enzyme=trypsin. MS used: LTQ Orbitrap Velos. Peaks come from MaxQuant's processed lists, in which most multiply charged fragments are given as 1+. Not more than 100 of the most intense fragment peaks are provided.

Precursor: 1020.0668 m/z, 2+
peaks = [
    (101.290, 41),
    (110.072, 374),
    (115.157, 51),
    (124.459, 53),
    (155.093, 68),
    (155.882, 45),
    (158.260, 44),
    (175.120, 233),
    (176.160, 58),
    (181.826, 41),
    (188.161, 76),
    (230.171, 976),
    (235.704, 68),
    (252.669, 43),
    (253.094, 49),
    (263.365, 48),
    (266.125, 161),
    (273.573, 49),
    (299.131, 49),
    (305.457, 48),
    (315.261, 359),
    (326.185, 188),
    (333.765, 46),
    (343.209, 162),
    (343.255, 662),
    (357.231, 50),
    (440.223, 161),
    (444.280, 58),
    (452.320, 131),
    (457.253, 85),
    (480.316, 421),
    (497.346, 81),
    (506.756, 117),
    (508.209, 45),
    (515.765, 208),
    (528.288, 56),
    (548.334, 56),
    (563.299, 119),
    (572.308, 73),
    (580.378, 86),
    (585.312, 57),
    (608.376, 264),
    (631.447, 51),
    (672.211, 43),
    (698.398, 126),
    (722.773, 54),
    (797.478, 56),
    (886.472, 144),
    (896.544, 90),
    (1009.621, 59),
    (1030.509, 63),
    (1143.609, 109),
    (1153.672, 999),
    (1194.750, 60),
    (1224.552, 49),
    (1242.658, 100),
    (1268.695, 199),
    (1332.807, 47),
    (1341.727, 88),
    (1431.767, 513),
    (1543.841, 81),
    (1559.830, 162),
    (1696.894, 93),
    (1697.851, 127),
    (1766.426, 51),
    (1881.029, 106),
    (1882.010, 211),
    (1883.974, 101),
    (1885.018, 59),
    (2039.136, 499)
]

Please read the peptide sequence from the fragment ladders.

The 2+ precursor ion, m/z 1020.0668, has neutral mass 2038.119 Da.

y ladder, starting at 19.018 for water plus a proton, read from the C-terminus:
y1 175.120: +156.102 = R
y3 343.209: +168.089 = a gap that fits A + P (order open)
y4 457.253: +114.044 = N
y5 585.312: +128.059 = Q
y6 698.398: +113.086 = L/I
y7 797.478: +99.080 = V
y8 896.544: +99.066 = V
y9 1009.621: +113.077 = L/I
y11 1153.672: +144.051 = a gap that fits G + S (order open)
y12 1268.695: +115.023 = D
y13 1431.767: +163.072 = Y
y14 1559.830: +128.063 = Q
y15 1696.894: +137.064 = H
End of the y ladder to MH+: 342.23 = L/I with the terminal +229.16

b ions read from the N-terminal end; the starting point is a proton (1.007):
b1 343.255: +342.248 = L/I with the terminal +229.16
b2 480.316: +137.061 = H
b3 608.376: +128.060 = Q
b5 886.472: +278.096 = a gap that fits D + Y, or F + M (order open)
b7 1030.509: +144.037 = a gap that fits G + S (order open)
b8 1143.609: +113.100 = L/I
b9 1242.658: +99.049 = V
b10 1341.727: +99.069 = V

These steps get as far as [+229.1629]-LHQYD[gap 144.037]LVVLQN[gap 168.089]R, leaving the gaps open. I and L are not distinguished.

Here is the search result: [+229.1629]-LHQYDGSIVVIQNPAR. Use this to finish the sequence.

GS weighs 144.053, for the gap of 144.037.
PA weighs 168.090, for the gap of 168.089.
Peptide mass: 2038.116 Da (calculated).

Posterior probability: 0.99
Fragment annotation: y1 = 175.120; y3 = 343.209; y4 = 457.253; y5 = 585.312; y6 = 698.398; y7 = 797.478; y8 = 896.544; y9 = 1009.621; y11 = 1153.672; y12 = 1268.695; y13 = 1431.767; y14 = 1559.830; y15 = 1696.894; b1 = 343.255; b2 = 480.316; b3 = 608.376; b5 = 886.472; b7 = 1030.509; b8 = 1143.609; b8++ = 572.308; b9 = 1242.658; b10 = 1341.727; y3-NH3 = 326.185; y4-NH3 = 440.223; b8-H2O++ = 563.299; a1 = 315.261; a2 = 452.320; a3 = 580.378; parent = 2039.136; HQ internal = 266.125; immonium H = 110.072; tag ion = 230.171